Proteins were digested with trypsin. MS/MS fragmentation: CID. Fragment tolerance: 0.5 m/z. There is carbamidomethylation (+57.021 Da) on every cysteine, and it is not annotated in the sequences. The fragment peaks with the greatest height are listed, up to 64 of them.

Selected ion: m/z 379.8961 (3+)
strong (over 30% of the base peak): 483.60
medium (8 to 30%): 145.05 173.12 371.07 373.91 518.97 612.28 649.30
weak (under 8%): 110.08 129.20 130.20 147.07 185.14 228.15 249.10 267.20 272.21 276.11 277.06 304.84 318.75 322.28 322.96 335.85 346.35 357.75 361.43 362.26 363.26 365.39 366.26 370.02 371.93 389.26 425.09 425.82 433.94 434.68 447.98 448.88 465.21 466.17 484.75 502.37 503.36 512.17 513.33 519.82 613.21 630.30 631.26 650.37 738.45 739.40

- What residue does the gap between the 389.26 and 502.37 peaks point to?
  With a residue mass of 113.08, leucine or isoleucine (L/I) matches the gap of 113.11.

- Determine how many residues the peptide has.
  A total of 10 residues.

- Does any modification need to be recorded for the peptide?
  Nope.

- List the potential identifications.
  TAVQHVILTR (99%)

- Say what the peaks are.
  483.60 y8 2+, 173.12 b2, 373.91 parent-H2O 3+, 518.97 y9 2+, 371.07 y3-H2O, 145.05 a2, 370.02 y6 2+, 433.94 y7 2+, 389.26 y3, 502.37 y4, 318.75 b6 2+, 371.93 y3-H2O iso1

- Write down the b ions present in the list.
  b2 and b6.

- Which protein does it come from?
  Long-chain-fatty-acid--CoA ligase (fadD, Q8XDR6), residues 142 to 151 (not unique: other genes encoding it, 1).